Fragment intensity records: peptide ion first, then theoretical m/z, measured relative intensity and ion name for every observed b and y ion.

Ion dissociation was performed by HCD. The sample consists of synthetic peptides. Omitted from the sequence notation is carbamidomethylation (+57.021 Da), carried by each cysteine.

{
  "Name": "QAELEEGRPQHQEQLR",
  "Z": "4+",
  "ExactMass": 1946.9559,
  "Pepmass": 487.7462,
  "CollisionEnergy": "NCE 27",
  "x": [175.119, 200.103, 288.203, 329.146, 337.185, 405.714, 416.262, 416.890, 459.904, 502.918, 518.270, 540.613, 545.304, 554.261, 569.778, 571.272, 583.627, 596.321, 607.306, 624.831, 638.307, 673.363, 689.353, 702.337, 753.874, 810.416, 810.422, 1035.533],
  "int": [7, 5, 3, 2, 10, 9, 8, 47, 67, 100, 12, 98, 27, 3, 1, 1, 26, 2, 13, 33, 5, 21, 58, 1, 50, 14, 14, 2],
  "assignment": ["y1", "b2", "y2", "b3", "y5²⁺", "y6²⁺", "y3", "y10³⁺", "y11³⁺", "y12³⁺", "y8²⁺", "y13³⁺", "y4", "b14³⁺", "b10²⁺", "b5", "y14³⁺", "y9²⁺", "y15³⁺", "y10²⁺", "b11²⁺", "y5", "y11²⁺", "b12²⁺", "y12²⁺", "y13²⁺", "y6", "y8"]
}

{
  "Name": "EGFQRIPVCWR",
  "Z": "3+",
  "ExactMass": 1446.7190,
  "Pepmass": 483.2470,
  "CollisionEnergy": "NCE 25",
  "x": [175.119, 187.071, 261.118, 309.653, 334.140, 359.179, 361.198, 366.195, 414.722, 415.721, 493.771, 521.229, 544.271, 557.801, 618.299, 620.297, 631.335, 659.846, 717.350, 731.383, 830.434, 927.505],
  "int": [2, 2, 3, 1, 1, 26, 6, 2, 1, 1, 31, 44, 1, 23, 3, 19, 15, 13, 100, 3, 2, 1],
  "assignment": ["y1", "b2", "y3²⁺", "b5²⁺", "b3", "y5²⁺", "y2", "b6²⁺", "b7²⁺", "y6²⁺", "y7²⁺", "y3", "b9²⁺", "y8²⁺", "b5", "y4", "y9²⁺", "y10²⁺", "y5", "b6", "y6", "b8"]
}

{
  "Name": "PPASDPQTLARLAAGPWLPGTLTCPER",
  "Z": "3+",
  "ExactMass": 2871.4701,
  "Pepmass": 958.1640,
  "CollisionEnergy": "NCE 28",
  "x": [175.119, 195.113, 266.150, 353.182, 401.214, 468.209, 515.753, 561.245, 567.799, 572.295, 624.341, 659.859, 662.293, 693.320, 695.378, 713.861, 723.889, 742.372, 775.377, 777.890, 794.368, 865.455, 869.951, 876.424, 907.452, 921.997, 933.446, 948.001, 970.523, 983.520, 1030.499, 1040.062, 1049.558, 1090.586, 1106.100, 1143.583, 1154.615, 1203.142, 1236.639, 1260.655, 1304.171, 1329.662, 1339.690, 1349.687, 1388.216, 1389.749, 1426.715, 1446.770, 1483.736, 1554.773],
  "int": [9, 4, 6, 5, 3, 84, 12, 2, 3, 2, 1, 4, 4, 1, 4, 3, 3, 1, 2, 1, 1, 10, 1, 1, 2, 27, 6, 2, 1, 4, 63, 2, 1, 2, 1, 5, 2, 100, 1, 5, 8, 1, 7, 3, 13, 6, 2, 1, 2, 2],
  "assignment": ["y1", "b2", "b3", "b4", "y3", "b5", "y9²⁺", "y4", "b11²⁺", "y10²⁺", "b12²⁺", "b13²⁺", "y5", "b7", "b14²⁺", "y12²⁺", "b15²⁺", "y13²⁺", "y6", "y14²⁺", "b8", "b17²⁺", "y16²⁺", "y7", "b9", "b18²⁺", "y8", "y17²⁺", "b19²⁺", "y18²⁺", "y9", "y19²⁺", "b21²⁺", "y20²⁺", "b22²⁺", "y10", "y21²⁺", "y22²⁺", "b24²⁺", "y23²⁺", "y24²⁺", "y11", "y25²⁺", "b26²⁺", "y26²⁺", "b14", "y12", "b15", "y13", "y14"]
}

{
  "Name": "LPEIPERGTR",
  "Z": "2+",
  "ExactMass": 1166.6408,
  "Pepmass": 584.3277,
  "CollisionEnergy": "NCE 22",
  "x": [175.119, 211.144, 340.187, 414.738, 453.271, 479.259, 489.289, 527.786, 679.366, 715.385],
  "int": [14, 6, 12, 100, 13, 21, 29, 18, 24, 17],
  "assignment": ["y1", "b2", "b3", "y7²⁺", "b4", "y8²⁺", "y4", "y9²⁺", "b6", "y6"]
}

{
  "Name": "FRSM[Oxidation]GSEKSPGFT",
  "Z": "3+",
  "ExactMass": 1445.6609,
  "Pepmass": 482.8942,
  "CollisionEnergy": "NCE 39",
  "x": [120.066, 196.108, 267.134, 269.626, 298.136, 304.177, 324.155, 341.652, 391.209, 421.208, 455.219, 470.221, 508.240, 513.737, 538.244, 590.774, 595.266, 636.335, 650.304, 682.298, 765.378, 811.340, 939.435, 1026.467],
  "int": [100, 2, 7, 1, 1, 9, 1, 1, 7, 6, 1, 1, 1, 6, 4, 2, 4, 1, 1, 4, 6, 12, 2, 1],
  "assignment": ["y1", "b3²⁺", "y2", "b4²⁺", "b5²⁺", "b2", "y3", "b6²⁺", "b3", "y4", "y9²⁺", "b8²⁺", "y5", "b9²⁺", "b4", "b11²⁺", "b5", "y6", "y12²⁺", "b6", "y7", "b7", "b8", "b9"]
}

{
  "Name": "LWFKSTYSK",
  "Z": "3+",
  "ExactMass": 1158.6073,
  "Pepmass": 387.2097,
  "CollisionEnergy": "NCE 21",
  "x": [147.113, 199.108, 234.145, 249.632, 288.171, 293.148, 300.171, 331.687, 357.195, 382.211, 397.208, 430.729, 447.239, 463.742, 498.256, 507.258, 523.769, 585.288, 713.383, 763.414, 860.451],
  "int": [2, 1, 3, 1, 1, 1, 13, 1, 4, 1, 4, 88, 1, 1, 3, 1, 100, 23, 11, 1, 4],
  "assignment": ["y1", "y3²⁺", "y2", "y4²⁺", "b4²⁺", "y5²⁺", "b2", "b5²⁺", "y6²⁺", "b6²⁺", "y3", "y7²⁺", "b3", "b7²⁺", "y4", "b8²⁺", "y8²⁺", "y5", "y6", "b6", "y7"]
}

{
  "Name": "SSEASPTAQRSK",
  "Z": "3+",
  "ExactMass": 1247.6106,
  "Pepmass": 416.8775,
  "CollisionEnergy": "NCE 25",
  "x": [147.113, 175.071, 394.225, 437.741, 473.259, 537.781, 551.760, 581.297, 690.389, 787.442, 874.474],
  "int": [26, 27, 65, 66, 54, 100, 5, 36, 5, 20, 10],
  "assignment": ["y1", "b2", "y7²⁺", "y8²⁺", "y9²⁺", "y10²⁺", "b11²⁺", "y11²⁺", "y6", "y7", "y8"]
}

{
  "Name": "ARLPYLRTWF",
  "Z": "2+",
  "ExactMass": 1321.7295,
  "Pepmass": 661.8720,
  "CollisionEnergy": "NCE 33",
  "x": [166.086, 228.146, 341.230, 352.166, 357.719, 435.769, 453.213, 486.293, 491.761, 548.303, 579.333, 601.346, 609.314, 626.353, 714.430, 722.398, 885.462, 971.578, 982.515, 1095.599],
  "int": [16, 53, 20, 9, 2, 37, 2, 20, 25, 8, 23, 18, 8, 8, 19, 12, 16, 2, 100, 46],
  "assignment": ["y1", "b2", "b3", "y2", "b6²⁺", "b7²⁺", "y3", "b8²⁺", "y7²⁺", "y8²⁺", "b9²⁺", "b5", "y4", "y9²⁺", "b6", "y5", "y6", "b8", "y7", "y8"]
}

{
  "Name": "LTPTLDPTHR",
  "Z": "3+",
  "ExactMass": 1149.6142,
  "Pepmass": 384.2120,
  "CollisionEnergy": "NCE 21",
  "x": [156.593, 175.119, 215.139, 255.643, 312.192, 369.698, 420.222, 468.749, 510.278, 519.272, 625.305, 738.389, 738.403, 839.437, 839.451],
  "int": [1, 6, 25, 16, 11, 1, 6, 100, 23, 2, 9, 13, 13, 10, 10],
  "assignment": ["y2²⁺", "y1", "b2", "y4²⁺", "b3", "y6²⁺", "y7²⁺", "y8²⁺", "y4", "y9²⁺", "y5", "y6", "b7", "y7", "b8"]
}

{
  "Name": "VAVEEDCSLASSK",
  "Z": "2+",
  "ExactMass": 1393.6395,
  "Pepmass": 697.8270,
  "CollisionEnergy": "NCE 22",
  "x": [147.113, 171.113, 234.145, 270.181, 321.177, 392.214, 399.224, 528.266, 563.240, 592.330, 612.774, 648.293, 752.361, 867.388, 890.356, 996.430, 1125.473, 1224.541],
  "int": [11, 47, 13, 26, 29, 21, 22, 16, 10, 7, 100, 21, 15, 31, 8, 53, 64, 26],
  "assignment": ["y1", "b2", "y2", "b3", "y3", "y4", "b4", "b5", "y10²⁺", "y6", "y11²⁺", "y12²⁺", "y7", "y8", "b8", "y9", "y10", "y11"]
}

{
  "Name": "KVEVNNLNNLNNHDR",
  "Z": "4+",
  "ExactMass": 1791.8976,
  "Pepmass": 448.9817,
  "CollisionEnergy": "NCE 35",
  "x": [175.119, 214.106, 228.171, 271.128, 290.146, 328.149, 342.687, 357.213, 384.691, 399.229, 427.205, 441.712, 456.282, 498.734, 541.248, 555.276, 570.325, 655.291, 684.367, 768.375, 882.418, 996.461],
  "int": [100, 4, 8, 6, 33, 18, 4, 33, 21, 6, 31, 29, 30, 38, 40, 7, 28, 76, 42, 26, 9, 5],
  "assignment": ["y1", "y3²⁺", "b2", "y4²⁺", "y2", "y5²⁺", "b6²⁺", "b3", "y6²⁺", "b7²⁺", "y3", "y7²⁺", "b4", "y8²⁺", "y4", "y9²⁺", "b5", "y5", "b6", "y6", "y7", "y8"]
}

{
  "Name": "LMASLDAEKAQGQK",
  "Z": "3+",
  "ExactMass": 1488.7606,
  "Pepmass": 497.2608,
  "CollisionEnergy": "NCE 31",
  "x": [147.113, 245.132, 275.171, 330.195, 332.193, 403.201, 430.235, 460.251, 487.749, 531.289, 544.291, 579.795, 587.807, 623.325, 659.383, 688.846, 788.426, 859.463, 974.490, 1087.574, 1174.606],
  "int": [10, 13, 1, 1, 7, 1, 6, 5, 14, 11, 16, 1, 31, 100, 8, 31, 7, 10, 14, 2, 2],
  "assignment": ["y1", "b2", "y2", "y6²⁺", "y3", "b4", "y8²⁺", "y4", "y9²⁺", "y5", "y10²⁺", "b11²⁺", "y11²⁺", "y12²⁺", "y6", "y13²⁺", "y7", "y8", "y9", "y10", "y11"]
}

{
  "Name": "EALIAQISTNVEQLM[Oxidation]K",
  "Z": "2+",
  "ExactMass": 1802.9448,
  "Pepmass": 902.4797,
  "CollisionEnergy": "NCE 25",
  "x": [147.113, 201.087, 294.148, 314.171, 407.232, 427.255, 498.292, 535.291, 589.808, 626.351, 653.837, 664.333, 689.356, 739.435, 745.898, 763.402, 802.440, 826.467, 877.445, 927.515, 978.492, 1041.557, 1065.525, 1140.626, 1178.609, 1269.668, 1306.667, 1377.704, 1397.727, 1490.788, 1510.811, 1603.872, 1657.847],
  "int": [7, 18, 15, 66, 17, 29, 21, 16, 1, 37, 4, 20, 6, 31, 10, 8, 5, 5, 13, 1, 22, 1, 100, 7, 46, 3, 34, 58, 2, 7, 2, 1, 1],
  "assignment": ["y1", "b2", "y2", "b3", "y3", "b4", "b5", "y4", "y10²⁺", "b6", "y11²⁺", "y5", "y12²⁺", "b7", "y13²⁺", "y6", "y14²⁺", "b8", "y7", "b9", "y8", "b10", "y9", "b11", "y10", "b12", "y11", "y12", "b13", "y13", "b14", "y14", "b15"]
}